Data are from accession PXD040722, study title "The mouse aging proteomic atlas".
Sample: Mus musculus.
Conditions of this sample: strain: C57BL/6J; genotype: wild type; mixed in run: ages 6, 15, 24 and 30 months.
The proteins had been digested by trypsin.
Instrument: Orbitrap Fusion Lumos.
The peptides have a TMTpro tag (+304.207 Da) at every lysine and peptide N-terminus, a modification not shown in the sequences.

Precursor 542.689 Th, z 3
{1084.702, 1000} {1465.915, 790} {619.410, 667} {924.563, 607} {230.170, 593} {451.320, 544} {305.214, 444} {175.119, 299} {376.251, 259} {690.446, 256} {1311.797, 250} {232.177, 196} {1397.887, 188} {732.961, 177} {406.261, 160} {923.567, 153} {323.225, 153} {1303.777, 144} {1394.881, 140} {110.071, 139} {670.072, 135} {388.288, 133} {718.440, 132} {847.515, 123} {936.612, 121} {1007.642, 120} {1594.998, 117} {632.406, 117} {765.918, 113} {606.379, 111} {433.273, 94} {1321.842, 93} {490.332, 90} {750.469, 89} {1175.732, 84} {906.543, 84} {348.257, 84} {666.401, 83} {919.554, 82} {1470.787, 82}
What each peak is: {"y3": 619.410, "y1": 451.320, "tag ion": 305.214, "b1": 376.251, "y4": 690.446, "b4": 936.612, "b5": 1007.642, "int GAKA": 632.406, "b2": 433.273, "b7": 1175.732, "a1": 348.257}
Peptide: AGAKAPAK
Probability correct: 98%
Mods: only the fixed ones
Monoisotopic mass: 1625.0446 Da
Matched intensity: 30%
Bond coverage: 5 of 7
Observed mass: 1625.045 Da